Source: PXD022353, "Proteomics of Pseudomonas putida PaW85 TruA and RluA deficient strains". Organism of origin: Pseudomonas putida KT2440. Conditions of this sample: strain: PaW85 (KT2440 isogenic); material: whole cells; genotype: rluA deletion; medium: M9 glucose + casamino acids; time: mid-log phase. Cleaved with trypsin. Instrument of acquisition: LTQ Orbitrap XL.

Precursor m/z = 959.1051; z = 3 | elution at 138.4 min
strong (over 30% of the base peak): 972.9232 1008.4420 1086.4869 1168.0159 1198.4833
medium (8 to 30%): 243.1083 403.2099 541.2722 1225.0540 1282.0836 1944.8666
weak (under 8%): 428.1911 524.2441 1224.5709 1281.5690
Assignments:
ion	m/z
internal NQ	243.1083
y3	403.2099
b4	428.1911
b5-NH3	524.2441
b5	541.2722
y16^2+	972.9232
y17^2+	1008.4420
y19^2+	1086.4869
y20^2+	1168.0159
y10	1198.4833
y21^2+	1224.5709
y22^2+	1281.5690
Peptide: ANQNLYGVAPYQETKGEEYMGEPMR, highly likely, 90%
Formula: C124H187N33O42S2 | Theoretical neutral mass: 2874.2953 Da | Matched intensity: 91% | Cleavages seen: 8 of 24 | Protein's organism: Pseudomonas putida | Precursor neutral mass: 2874.293 Da